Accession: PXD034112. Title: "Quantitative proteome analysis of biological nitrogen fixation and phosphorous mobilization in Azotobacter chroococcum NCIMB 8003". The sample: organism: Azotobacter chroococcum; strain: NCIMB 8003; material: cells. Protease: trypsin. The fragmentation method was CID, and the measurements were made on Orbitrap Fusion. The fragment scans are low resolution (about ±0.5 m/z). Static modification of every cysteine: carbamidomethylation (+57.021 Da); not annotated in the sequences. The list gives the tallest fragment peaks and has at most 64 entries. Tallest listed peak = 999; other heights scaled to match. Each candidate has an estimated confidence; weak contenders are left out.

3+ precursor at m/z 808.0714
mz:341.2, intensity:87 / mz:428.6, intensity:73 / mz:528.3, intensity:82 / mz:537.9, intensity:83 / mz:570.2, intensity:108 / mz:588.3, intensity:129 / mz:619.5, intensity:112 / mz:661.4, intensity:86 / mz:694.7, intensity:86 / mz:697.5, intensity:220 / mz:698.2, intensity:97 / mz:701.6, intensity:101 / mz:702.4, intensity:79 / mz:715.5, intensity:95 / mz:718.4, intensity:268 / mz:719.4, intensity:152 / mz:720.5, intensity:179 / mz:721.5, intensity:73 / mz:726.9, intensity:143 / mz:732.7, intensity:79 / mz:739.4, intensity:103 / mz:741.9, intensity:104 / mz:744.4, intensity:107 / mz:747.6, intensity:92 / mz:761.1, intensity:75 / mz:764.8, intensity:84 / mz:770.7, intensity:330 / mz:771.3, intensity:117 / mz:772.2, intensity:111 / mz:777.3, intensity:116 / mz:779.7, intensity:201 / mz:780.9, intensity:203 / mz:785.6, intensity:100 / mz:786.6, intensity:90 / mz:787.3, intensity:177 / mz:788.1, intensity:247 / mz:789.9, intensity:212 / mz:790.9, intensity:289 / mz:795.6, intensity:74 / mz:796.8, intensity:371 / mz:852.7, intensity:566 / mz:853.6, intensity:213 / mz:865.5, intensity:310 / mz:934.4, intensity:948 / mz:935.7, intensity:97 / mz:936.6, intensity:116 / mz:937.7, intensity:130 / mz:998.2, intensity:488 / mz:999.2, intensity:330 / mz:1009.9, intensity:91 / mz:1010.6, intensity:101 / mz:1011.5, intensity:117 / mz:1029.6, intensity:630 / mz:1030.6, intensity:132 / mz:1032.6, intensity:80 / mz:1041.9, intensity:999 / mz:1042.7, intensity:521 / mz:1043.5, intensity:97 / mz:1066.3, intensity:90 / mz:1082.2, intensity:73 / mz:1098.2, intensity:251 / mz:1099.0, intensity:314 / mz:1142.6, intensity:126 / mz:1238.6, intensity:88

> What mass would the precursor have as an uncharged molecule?
Mass (neutral) 2421.192 Da, computed as (m/z − 1.00728) × 3.

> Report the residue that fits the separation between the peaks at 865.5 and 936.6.
The step is 71.1; alanine (A) has residue mass 71.0 and matches it.

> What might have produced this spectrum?
LNLSQYYM[Oxidation]RPGFAFGGSCLPK
ID confidence: 0.99

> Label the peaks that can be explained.
661.4 = y6; 718.4 = y7; 865.5 = y8; 936.6 = y9; 619.5 = y12++; 697.5 = y13++; 852.7 = y15++; 934.4 = y16++; 998.2 = y17++; 1041.9 = y18++; 1098.2 = y19++; 732.7 = y19+++; 341.2 = b3; 1029.6 = b8; 779.7 = b13++; 1032.6 = y18-H2O++; 1011.5 = b8-H2O; 1030.6 = b8 iso1

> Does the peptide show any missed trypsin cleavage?
No.

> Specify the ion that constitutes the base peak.
The signal at m/z 1041.9 corresponds to y18++, namely the last 18 residues (SQYYMRPGFAFGGSCLPK), charge 2+.

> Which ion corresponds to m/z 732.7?
mz=732.7; ion=y19+++; description=the last 19 residues (LSQYYMRPGFAFGGSCLPK), charge 3+

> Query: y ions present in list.
y6, y7, y8, y9, y12, y13, y15, y16, y17, y18 and y19.